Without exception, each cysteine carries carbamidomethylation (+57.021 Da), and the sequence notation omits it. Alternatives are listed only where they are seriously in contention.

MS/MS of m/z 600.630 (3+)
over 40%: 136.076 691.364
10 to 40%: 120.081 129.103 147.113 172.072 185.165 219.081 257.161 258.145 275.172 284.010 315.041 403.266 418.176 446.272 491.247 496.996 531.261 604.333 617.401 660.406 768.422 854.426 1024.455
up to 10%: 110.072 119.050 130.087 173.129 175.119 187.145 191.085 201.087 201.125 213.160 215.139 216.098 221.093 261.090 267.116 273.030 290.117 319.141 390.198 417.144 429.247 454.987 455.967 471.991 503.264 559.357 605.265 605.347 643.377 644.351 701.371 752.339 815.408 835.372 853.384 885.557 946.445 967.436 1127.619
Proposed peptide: M[Oxidation]AAQIIGNMYSLTDQK
Match confidence: 99%
Formula: C76H126N20O26S2 | Bonds covered: 14 of 15 | Protein match: Stalled ribosome sensor GCN1 (GCN1, Q92616) | Residues: 1634-1649 | Species: Homo sapiens | Precursor neutral mass: 1798.868 Da | Stretches of unproven order: M1-A2
Peak assignments:
147.113  y1+
275.172  y2+
390.198  y3+
491.247  y4+
604.333  y5+
691.364  y6+
854.426  y7+
219.081  b2+
290.117  b3+
418.176  b4+
531.261  b5+
644.351  b6+
701.371  b7+
815.408  b8+
946.445  b9+
129.103  y1-H2O+
130.087  y1-NH3+
257.161  y2-H2O+
258.145  y2-NH3+
191.085  a2+
503.264  a5+
172.072  int(GN)
173.129  int(SL-CO)
187.145  int(LT-CO)
201.125  int(SL)
215.139  int(LT)
136.076  Imm-Y

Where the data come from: Organism: Homo sapiens. Recorded for this sample: strain: HEK293T; material: cells; method: Q Exactive, data-dependent MS/MS. Digestion: trypsin. Dissociation method: HCD.